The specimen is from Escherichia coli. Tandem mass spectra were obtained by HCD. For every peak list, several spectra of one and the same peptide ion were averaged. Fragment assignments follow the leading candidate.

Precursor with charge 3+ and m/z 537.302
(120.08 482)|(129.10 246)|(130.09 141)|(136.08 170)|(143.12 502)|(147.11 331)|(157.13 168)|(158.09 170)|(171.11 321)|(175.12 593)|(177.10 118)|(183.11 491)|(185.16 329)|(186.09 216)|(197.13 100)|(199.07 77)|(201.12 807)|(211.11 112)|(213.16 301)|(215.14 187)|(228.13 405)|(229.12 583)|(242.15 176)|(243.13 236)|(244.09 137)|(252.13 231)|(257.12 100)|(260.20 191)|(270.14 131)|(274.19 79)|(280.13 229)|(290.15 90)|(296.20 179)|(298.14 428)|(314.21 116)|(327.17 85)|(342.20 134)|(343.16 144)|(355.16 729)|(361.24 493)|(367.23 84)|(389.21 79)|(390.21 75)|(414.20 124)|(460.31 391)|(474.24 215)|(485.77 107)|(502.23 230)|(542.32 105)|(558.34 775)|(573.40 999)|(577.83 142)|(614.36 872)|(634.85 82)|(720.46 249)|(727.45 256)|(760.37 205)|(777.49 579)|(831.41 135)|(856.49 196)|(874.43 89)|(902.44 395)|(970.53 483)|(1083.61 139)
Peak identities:
- 175.12: y1 +R
- 290.15: y2 +D
- 389.21: y3 +V
- 614.36: y5 +PK
- 727.45: y6 +L
- 856.49: y7 +E
- 970.53: y8 +N
- 485.77: y8 2+
- 1083.61: y9 +L
- 542.32: y9 2+
- 577.83: y10 2+ +A
- 634.85: y11 2+ +N
- 229.12: b2 +LD
- 342.20: b3 +L
- 158.09: y1-NH3
- 211.11: b2-H2O
- 201.12: a2
- 314.21: a3
- 343.16: int. DLN
- 414.20: int. DLNA
Potential peptides:
1) LDLNALNELPKVDR	confident, 99%
Modifications: none
Elemental formula: C70H120N20O23
Explained intensity: 30%
Protein's organism: Escherichia coli